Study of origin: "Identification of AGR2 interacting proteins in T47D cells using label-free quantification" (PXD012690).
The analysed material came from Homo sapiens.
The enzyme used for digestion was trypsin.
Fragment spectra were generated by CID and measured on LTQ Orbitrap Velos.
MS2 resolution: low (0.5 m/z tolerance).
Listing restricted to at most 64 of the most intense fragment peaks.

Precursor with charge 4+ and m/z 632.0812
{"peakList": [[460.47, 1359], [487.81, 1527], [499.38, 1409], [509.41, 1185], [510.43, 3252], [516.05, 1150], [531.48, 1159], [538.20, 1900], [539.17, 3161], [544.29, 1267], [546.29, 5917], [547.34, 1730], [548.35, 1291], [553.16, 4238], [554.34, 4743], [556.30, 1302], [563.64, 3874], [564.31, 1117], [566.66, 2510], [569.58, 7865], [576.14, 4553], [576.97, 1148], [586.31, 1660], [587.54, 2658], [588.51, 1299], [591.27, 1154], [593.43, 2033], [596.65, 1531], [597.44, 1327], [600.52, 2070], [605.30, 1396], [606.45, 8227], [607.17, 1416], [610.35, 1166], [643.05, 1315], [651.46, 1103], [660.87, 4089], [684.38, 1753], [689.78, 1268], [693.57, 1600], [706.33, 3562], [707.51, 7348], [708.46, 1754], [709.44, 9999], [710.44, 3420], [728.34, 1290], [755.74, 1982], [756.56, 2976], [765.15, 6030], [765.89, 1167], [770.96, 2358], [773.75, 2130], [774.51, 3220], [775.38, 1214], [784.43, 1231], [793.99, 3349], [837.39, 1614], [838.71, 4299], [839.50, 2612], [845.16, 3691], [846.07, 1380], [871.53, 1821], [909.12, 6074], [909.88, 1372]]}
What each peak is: y5 546.29, y6 709.44, y7 837.39, y14++ 871.53, b5 554.34, b7 784.43, b10++ 586.31, b11++ 643.05, b12++ 707.51, b13++ 765.15, b13+++ 510.43, b14++ 845.16, b15++ 909.12, b15+++ 606.45, b16+++ 660.87, b20+++ 793.99, y5 13C 547.34, y6 13C 710.44
Assignment: SKKPLMVIHHLEDC(+57.02)QYSQALK (0.99)
Formula: C111H181N31O32S2; Mass error: +1.1 ppm; From protein: Anterior gradient protein 3 (AGR3, Q8TD06); Species: Homo sapiens; Observed mass: 2524.296 Da